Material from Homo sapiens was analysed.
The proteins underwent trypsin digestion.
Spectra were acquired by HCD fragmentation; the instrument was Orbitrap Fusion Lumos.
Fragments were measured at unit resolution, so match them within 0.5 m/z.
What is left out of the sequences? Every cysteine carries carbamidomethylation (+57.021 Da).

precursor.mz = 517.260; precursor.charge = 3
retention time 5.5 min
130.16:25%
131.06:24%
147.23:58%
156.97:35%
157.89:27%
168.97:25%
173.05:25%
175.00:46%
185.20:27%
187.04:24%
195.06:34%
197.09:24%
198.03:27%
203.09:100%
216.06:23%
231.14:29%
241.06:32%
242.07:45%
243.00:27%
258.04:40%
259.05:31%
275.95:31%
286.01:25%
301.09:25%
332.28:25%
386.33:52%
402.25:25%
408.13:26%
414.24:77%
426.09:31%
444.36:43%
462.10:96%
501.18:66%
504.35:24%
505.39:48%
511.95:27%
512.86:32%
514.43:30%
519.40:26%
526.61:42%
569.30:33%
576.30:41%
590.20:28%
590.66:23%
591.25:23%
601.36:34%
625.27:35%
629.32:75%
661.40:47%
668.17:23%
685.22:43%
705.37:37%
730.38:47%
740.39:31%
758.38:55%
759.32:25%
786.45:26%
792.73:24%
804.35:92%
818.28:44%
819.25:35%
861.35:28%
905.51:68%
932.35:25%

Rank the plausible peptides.
RGSLSQEMAKGEEK (99%)

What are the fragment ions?
147.23: y1
197.09: b2-NH3
301.09: b3
414.24: b4
462.10: y4
501.18: b5
590.20: y5
625.27: y11²⁺
629.32: b6
661.40: y6
758.38: b7
759.32: b7 13C